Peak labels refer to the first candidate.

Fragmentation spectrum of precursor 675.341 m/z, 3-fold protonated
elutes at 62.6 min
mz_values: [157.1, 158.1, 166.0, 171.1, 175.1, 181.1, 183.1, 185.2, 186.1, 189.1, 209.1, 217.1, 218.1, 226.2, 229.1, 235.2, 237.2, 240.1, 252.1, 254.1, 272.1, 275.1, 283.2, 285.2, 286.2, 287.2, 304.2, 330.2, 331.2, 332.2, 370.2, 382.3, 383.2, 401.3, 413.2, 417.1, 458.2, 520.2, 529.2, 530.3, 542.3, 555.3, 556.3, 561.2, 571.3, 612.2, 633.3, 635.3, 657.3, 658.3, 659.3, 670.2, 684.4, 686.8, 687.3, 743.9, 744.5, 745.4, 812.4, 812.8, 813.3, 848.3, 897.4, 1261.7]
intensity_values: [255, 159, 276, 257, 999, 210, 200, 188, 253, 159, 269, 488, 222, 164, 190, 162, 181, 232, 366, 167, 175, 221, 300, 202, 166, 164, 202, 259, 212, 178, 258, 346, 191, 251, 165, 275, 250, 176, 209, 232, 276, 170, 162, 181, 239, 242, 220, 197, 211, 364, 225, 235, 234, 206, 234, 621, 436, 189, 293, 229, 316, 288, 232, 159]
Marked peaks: 175.1 [y1], 743.9 [y12(2+)], 217.1 [b2], 812.4 [b7 or y13(2+)], 542.3 [y13(3+)], 417.1 [y3], 209.1 [y3(2+)], 330.2 [b3], 157.1 [y1-H2O], 401.3 [b4], 687.3 [y5], 686.8 [y11(2+)], 304.2 [y2], 635.3 [b6-NH3], 520.2 [b5-H2O], 189.1 [a2]
Sequences that fit:
  TDIAHNC[+57.0215]GLQQVNRLER (0.99)
Modifications: carbamidomethylation on C7
Elemental formula: C82H138N30O28S
Calculated monoisotopic mass: 2023.0018 Da
Taxon: Escherichia coli
Termini: one end was not made by the enzyme

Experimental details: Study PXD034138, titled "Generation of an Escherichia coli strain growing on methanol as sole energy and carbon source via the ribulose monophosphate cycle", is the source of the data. Organism: Escherichia coli. Experimental condition: material: cells. The peptides come from proteins digested with trypsin. The peptides were measured on Orbitrap Fusion Lumos. Low-resolution MS/MS; allow 0.5 m/z on fragment masses.